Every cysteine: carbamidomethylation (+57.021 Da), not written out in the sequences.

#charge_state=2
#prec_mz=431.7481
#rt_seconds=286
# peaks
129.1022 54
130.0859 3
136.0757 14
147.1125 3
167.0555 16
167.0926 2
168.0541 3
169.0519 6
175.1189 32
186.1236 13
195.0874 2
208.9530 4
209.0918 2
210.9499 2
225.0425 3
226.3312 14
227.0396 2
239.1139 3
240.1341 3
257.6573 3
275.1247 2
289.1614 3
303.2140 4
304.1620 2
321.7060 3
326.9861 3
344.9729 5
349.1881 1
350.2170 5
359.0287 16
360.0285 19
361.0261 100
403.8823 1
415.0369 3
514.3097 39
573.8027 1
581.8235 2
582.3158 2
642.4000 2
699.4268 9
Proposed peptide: YGKPNKR - 0.99
Modifications: none | Explained intensity: 27% | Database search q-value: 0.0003 | Precursor neutral mass: 861.482 Da
Assigned peaks: 136.0757 -> imm Y, 175.1189 -> y(1), 257.6573 -> y(4)++, 303.2140 -> y(2), 321.7060 -> y(5)++, 349.1881 -> b(3), 350.2170 -> y(6)++, 514.3097 -> y(4), 642.4000 -> y(5), 699.4268 -> y(6)

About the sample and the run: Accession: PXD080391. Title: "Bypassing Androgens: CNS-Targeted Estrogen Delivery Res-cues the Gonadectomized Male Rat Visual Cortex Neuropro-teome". The sample was obtained from Rattus norvegicus. Recorded for this sample: strain: Brown Norway; material: visual cortex. Digest: trypsin. These spectra were measured on Orbitrap Exploris 480.